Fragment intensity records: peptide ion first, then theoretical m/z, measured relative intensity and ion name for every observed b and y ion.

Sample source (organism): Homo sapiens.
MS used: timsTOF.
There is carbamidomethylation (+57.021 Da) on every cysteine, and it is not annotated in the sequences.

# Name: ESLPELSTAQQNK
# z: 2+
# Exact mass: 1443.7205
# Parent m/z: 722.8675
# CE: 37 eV
mass/charge | INTENSITY | Annotation
:--- | :--- | :---
427.219 | 52 | b4
517.273 | 71 | y4
588.310 | 71 | y5
689.358 | 44 | y6
776.390 | 82 | y7
889.474 | 100 | y8
1018.516 | 52 | y9
1115.569 | 55 | y10

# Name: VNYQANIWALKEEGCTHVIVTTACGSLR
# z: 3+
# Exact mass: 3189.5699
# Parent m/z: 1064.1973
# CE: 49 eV
mass/charge | INTENSITY | Annotation
:--- | :--- | :---
377.182 | 71 | b3
576.278 | 79 | b5
657.353 | 100 | y12^2
690.321 | 48 | b6
764.372 | 79 | y7
803.405 | 57 | b7
865.420 | 32 | y8
939.446 | 93 | b16^2
945.446 | 46 | y17^2
964.488 | 39 | y9
1007.976 | 45 | b17^2
1009.493 | 51 | y18^2
1057.510 | 46 | b18^2
1066.035 | 44 | y19^2
1077.572 | 59 | y10
1163.586 | 74 | b20^2
1194.594 | 91 | y21^2
1251.136 | 41 | y22^2

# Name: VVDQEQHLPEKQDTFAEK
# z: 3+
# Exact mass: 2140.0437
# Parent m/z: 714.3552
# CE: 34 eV
mass/charge | INTENSITY | Annotation
:--- | :--- | :---
595.309 | 52 | y5
653.338 | 83 | y11^2
710.336 | 95 | y6
721.867 | 78 | y12^2
785.897 | 39 | y13^2
836.390 | 56 | b7
949.474 | 43 | b8
971.961 | 100 | y16^2
1021.495 | 90 | y17^2

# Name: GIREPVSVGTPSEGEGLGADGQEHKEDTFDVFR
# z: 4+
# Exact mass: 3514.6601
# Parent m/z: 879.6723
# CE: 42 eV
mass/charge | INTENSITY | Annotation
:--- | :--- | :---
392.703 | 28 | y6^2
421.256 | 32 | y3
448.253 | 68 | b9^2
456.257 | 50 | b4
547.304 | 67 | b11^2
578.785 | 74 | y9^2
652.378 | 79 | b6
683.351 | 64 | y5
711.836 | 100 | y11^2
739.410 | 63 | b7
776.884 | 7 | b16^2
784.399 | 34 | y6
838.478 | 18 | b8
861.890 | 76 | y14^2
861.936 | 56 | b18^2
895.500 | 64 | b9
897.408 | 81 | y15^2
897.455 | 45 | b19^2
925.919 | 50 | y16^2
982.461 | 32 | y17^2
996.547 | 74 | b10
1010.972 | 31 | y18^2
1075.493 | 28 | y19^2
1104.004 | 7 | y20^2
1156.563 | 16 | y9
1168.525 | 78 | y21^2
1212.041 | 23 | y22^2
1260.567 | 58 | y23^2
1293.622 | 22 | y10

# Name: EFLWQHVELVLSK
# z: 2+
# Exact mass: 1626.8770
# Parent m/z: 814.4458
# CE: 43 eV
mass/charge | INTENSITY | Annotation
:--- | :--- | :---
390.202 | 45 | b3
446.297 | 66 | y4
559.381 | 17 | y5
576.282 | 33 | b4
688.424 | 60 | y6
704.340 | 65 | b5
787.492 | 34 | y7
841.399 | 28 | b6
924.551 | 100 | y8
1052.610 | 36 | y9
1182.594 | 18 | b9
1238.689 | 30 | y10
1281.663 | 63 | b10

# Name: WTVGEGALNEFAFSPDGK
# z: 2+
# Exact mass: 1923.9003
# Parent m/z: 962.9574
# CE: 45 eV
mass/charge | INTENSITY | Annotation
:--- | :--- | :---
387.203 | 60 | b3
416.214 | 59 | y4
503.246 | 100 | y5
573.267 | 69 | b5
650.314 | 49 | y6
721.352 | 40 | y7
868.420 | 73 | y8
997.463 | 12 | y9
1111.505 | 50 | y10
1224.589 | 61 | y11
1295.627 | 10 | y12
1352.648 | 9 | y13

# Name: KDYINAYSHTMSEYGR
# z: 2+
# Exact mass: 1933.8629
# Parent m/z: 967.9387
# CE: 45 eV
mass/charge | INTENSITY | Annotation
:--- | :--- | :---
395.204 | 98 | y3
407.193 | 100 | b3
634.320 | 35 | b5
843.367 | 25 | y7
955.452 | 47 | b8
980.425 | 40 | y8
1067.458 | 69 | y9
1230.521 | 52 | y10
1301.558 | 22 | y11
1411.631 | 91 | b12